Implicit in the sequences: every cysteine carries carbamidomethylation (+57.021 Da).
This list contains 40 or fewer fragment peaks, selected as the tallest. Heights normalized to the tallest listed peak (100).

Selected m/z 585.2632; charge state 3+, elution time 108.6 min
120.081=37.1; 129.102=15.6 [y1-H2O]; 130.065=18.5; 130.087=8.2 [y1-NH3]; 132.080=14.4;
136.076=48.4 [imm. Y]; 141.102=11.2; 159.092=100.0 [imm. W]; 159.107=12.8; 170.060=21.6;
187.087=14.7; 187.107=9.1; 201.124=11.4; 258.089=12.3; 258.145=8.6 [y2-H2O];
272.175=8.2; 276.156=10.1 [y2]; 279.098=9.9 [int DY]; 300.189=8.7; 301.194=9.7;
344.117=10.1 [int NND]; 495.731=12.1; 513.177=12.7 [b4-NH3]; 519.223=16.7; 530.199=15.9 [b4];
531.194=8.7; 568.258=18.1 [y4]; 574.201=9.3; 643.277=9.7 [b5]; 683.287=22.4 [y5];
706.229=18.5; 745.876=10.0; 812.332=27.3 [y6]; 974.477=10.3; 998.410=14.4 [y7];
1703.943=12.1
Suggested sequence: WNNDLLWEDYEEK (confidence 99%)
Modified residues: none | Calculated monoisotopic mass: 1752.7631 Da | Precursor mass error: +2.6 ppm | Explained intensity: 54% | Protein's organism: Homo sapiens | Neutral mass: 1752.768 Da | Specificity: one end was not made by the enzyme

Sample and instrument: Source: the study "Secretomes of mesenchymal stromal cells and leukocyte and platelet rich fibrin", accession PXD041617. Sampled organism(s): Homo sapiens. Experimental condition: material: L-PRF conditioned medium; extract: conditioned medium, 3 kDa ultrafiltration. The proteins had been digested by trypsin. Fragment spectra were generated by HCD and measured on LTQ Orbitrap Elite.